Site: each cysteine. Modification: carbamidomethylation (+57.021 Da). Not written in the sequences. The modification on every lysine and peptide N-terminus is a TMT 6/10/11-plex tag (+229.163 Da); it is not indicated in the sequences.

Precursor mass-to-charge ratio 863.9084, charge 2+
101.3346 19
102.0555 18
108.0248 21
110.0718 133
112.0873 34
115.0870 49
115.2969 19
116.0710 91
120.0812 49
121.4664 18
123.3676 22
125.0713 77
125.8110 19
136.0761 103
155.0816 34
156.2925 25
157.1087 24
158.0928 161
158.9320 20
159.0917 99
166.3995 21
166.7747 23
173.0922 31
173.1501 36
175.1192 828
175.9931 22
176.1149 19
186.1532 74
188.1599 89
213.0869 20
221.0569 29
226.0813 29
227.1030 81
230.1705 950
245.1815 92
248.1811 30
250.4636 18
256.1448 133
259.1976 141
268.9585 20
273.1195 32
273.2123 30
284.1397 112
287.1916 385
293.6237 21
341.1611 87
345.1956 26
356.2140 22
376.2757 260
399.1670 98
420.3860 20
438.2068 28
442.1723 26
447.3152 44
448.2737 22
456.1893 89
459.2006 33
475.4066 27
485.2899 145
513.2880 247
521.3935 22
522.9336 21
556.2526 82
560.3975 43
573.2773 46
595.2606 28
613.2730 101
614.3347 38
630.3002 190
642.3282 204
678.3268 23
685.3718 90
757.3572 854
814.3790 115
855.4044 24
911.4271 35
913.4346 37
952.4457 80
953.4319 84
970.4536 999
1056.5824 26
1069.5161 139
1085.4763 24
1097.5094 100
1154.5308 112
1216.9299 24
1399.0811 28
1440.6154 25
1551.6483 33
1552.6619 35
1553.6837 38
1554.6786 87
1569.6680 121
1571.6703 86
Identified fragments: 102.0555: E immonium, 112.0873: R-NH3 immonium, 155.0816: GP internal, 157.1087: y1-H2O, 158.0928: y1-NH3, 159.0917: W immonium, 175.1192: y1, 227.1030: PE internal, 230.1705: intact tag, 256.1448: PW-CO internal, 259.1976: a1, 273.1195: y2-NH3, 284.1397: PW internal, 287.1916: b1, 341.1611: GPW internal, 399.1670: PWD internal, 456.1893: DGPW internal, 459.2006: y3-NH3, 485.2899: a3, 513.2880: b3, 556.2526: y4-NH3, 573.2773: y4, 613.2730: y5-NH3, 614.3347: a4, 630.3002: y5, 642.3282: b4, 757.3572: b5, 814.3790: b6, 911.4271: b7, 913.4346: y7, 952.4457: y8-H2O, 953.4319: y8-NH3, 970.4536: y8, 1069.5161: a8, 1085.4763: y9, 1097.5094: b8, 1154.5308: b9, 1440.6154: y12
Candidates:
- GPEEDGPWGPWDR	almost certain, 99%
Modifications: only the fixed ones
Chemical formula: C75[13C]4H108N19[15N]O24
Error: +4.2 ppm
Matched intensity: 74%
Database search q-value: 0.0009
Protein: Striated muscle-specific serine/threonine-protein kinase (Speg, Q62407)
Order taken from the database: P2-E3, P10-D12

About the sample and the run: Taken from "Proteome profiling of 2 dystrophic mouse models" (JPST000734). Derived from Mus musculus. Conditions of this sample: strain: C57BL/6 background; material: tibialis anterior muscle; health: mixed: healthy and Duchenne muscular dystrophy models; time: 80 weeks of age; multiplexed genotypes: wild type, mdx, mdx52 (3 mice each); fraction: IEF fraction 12. The protease used was trypsin. The instrument in this experiment was Q Exactive; ions were fragmented by HCD.